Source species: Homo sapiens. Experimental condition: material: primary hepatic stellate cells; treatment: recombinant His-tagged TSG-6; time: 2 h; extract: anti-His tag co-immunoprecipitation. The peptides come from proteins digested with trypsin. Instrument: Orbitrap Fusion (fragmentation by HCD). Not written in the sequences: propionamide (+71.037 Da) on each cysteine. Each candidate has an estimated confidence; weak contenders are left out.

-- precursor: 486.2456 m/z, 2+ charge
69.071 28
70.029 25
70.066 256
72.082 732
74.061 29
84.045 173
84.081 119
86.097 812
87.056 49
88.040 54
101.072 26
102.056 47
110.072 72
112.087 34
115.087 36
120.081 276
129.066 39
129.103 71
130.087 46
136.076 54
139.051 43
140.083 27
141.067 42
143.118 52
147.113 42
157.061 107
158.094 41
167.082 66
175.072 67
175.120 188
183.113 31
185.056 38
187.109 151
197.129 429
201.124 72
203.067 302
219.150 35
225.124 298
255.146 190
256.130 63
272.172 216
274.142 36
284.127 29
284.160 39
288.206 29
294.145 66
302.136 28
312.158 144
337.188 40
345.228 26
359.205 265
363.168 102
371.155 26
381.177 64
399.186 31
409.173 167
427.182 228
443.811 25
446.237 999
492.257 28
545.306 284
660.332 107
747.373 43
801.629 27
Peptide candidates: {"[Gln->pyro-Glu]-QLSDVSSPR": "near certain, 99%"}
Modifications: cyclisation to pyroglutamate on the N-terminus
Elemental formula: C40H66N12O16
Theoretical neutral mass: 970.4720 Da
Share of listed intensity explained: 81%
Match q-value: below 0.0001
Organism: Homo sapiens
Precursor neutral mass: 970.477 Da
Matched peaks: 175.120 is y1, 272.172 is y2, 359.205 is y3, 446.237 is y4, 545.306 is y5, 660.332 is y6, 225.124 is b2, 312.158 is b3, 427.182 is b4, 158.094 is y1-17, 255.146 is y2-17, 294.145 is b3-18, 409.173 is b4-18, 84.045 is a1, 197.129 is a2, 284.160 is a3, 399.186 is a4, 157.061 is SS-18 internal, 175.072 is SS internal, 183.113 is LS-18 internal, 185.056 is SD-18 internal, 187.109 is VS internal, 201.124 is LS internal, 203.067 is SD internal, 256.130 is VSS-18 internal, 274.142 is VSS internal, 284.127 is SDV-18 internal, 302.136 is SDV internal, 70.066 is imm P, 72.082 is imm V, 86.097 is imm L/I, 88.040 is imm D, 101.072 is imm Q, 112.087 is imm R-17